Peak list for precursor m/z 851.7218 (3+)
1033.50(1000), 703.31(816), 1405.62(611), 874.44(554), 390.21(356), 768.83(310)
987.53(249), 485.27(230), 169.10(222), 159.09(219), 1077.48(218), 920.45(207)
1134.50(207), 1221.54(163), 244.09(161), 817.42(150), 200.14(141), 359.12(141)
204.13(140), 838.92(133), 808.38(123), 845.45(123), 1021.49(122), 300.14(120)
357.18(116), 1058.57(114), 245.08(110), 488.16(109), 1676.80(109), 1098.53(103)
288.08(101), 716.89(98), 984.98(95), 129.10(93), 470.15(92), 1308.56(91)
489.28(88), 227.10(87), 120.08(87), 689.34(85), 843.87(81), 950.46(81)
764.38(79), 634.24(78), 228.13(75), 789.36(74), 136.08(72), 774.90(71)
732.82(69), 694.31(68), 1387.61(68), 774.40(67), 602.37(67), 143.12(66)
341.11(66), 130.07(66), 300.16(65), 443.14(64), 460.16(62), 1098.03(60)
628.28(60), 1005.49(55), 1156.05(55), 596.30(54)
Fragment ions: immonium F (120.08) | y1-H2O+ (129.10) | immonium Y (136.08) | immonium W (159.09) | y2+ (204.13) | int GIG (228.13) | b3+ (244.09) | int GDD (288.08) | b4-H2O+ (341.11) | int IGE[Carbamidomethyl] (357.18) | b4+ (359.12) | y3+ (390.21) | a5+ (460.16) | b5-H2O+ (470.15) | b5+ (488.16) | y4+ (489.28) | y5+ (602.37) | int PEYED (634.24) | y13++ (716.89) | y14++ (774.40) | y14++ isotope (774.90) | y15++ (838.92) | y7+ (845.45) | y16++ (920.45) | y17++ (984.98) | y18++ (1033.50) | y19++ (1098.03) | y19++ isotope (1098.53)
Top candidate: AGDDEPEYEDGRGFGIGE[Carbamidomethyl]LVWGK
How sure: fair

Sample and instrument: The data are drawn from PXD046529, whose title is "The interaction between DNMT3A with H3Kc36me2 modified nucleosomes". Material from Homo sapiens was analysed. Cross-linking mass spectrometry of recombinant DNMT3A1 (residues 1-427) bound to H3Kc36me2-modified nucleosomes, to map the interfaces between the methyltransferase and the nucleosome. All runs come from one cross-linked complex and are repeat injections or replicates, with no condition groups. Recorded for this sample: material: recombinant DNMT3A1 (1-427) in complex with H3Kc36me2 nucleosomes; treatment: EDC/sulfo-NHS cross-linking; extract: gel bands above DNMT3A1 1-427, tryptic digest. Enzyme: trypsin. The peptides were measured on Orbitrap Fusion Lumos.